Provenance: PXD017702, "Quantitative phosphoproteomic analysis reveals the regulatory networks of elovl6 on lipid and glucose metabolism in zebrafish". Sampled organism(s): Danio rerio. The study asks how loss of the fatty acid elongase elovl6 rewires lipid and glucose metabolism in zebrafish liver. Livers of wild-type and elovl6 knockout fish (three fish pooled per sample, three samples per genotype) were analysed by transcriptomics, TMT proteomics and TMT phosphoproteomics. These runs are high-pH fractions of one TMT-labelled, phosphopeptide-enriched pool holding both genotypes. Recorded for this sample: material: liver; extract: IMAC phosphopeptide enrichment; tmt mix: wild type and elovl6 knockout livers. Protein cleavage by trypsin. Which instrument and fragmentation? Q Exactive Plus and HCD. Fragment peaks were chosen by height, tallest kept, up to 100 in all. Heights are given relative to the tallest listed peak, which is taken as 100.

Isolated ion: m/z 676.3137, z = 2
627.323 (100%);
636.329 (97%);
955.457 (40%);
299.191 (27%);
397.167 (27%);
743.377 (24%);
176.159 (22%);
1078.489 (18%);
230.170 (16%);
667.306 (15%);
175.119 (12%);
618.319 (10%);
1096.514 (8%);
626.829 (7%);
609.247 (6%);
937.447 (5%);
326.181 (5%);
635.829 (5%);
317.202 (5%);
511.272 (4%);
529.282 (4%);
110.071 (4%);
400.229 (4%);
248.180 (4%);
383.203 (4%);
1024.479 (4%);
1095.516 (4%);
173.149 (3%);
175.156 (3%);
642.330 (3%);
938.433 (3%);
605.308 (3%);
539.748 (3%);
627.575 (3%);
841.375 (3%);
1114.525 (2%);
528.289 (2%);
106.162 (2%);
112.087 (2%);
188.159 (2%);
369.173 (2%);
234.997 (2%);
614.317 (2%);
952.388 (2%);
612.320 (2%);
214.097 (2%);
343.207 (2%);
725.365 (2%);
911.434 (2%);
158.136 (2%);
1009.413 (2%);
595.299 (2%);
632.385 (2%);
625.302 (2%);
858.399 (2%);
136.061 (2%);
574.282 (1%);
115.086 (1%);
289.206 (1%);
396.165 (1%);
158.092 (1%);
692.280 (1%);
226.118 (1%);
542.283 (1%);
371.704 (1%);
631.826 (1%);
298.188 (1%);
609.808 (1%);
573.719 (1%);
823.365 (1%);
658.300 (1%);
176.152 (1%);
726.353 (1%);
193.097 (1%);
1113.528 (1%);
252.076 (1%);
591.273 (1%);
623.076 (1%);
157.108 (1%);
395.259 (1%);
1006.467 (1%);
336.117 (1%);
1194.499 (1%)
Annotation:
precursor-H3PO4²⁺: 627.32
y9: 955.46
b1: 397.17
y7: 743.38
cleaved tag: 230.17
precursor-H2O²⁺: 667.31
y1: 175.12
b3: 609.25
y9-H2O: 937.45
y3-NH3: 326.18
b3-H3PO4: 511.27
y4: 400.23
y4-NH3: 383.20
y6: 642.33
y9-NH3: 938.43
y8-NH3: 841.38
y5: 528.29
immonium R-NH3: 112.09
a1: 369.17
b6: 952.39
b4-H3PO4: 612.32
y3: 343.21
y7-H2O: 725.37
b7-H3PO4: 911.43
b7: 1009.41
y6-NH3: 625.30
y8: 858.40
y1-NH3: 158.09
b4-H2O: 692.28
internal-GPA: 226.12
b5-H3PO4: 726.35
y1-H2O: 157.11
Best candidate: [TMT6plex]-S[Phospho]PDTNQGPAR
Certainty: almost certain
Theoretical neutral mass: 1350.6132 Da; Precursor error: -0.3 ppm; Explained intensity: 52%; Bonds covered: 8 of 9; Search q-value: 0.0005; Organism: Danio rerio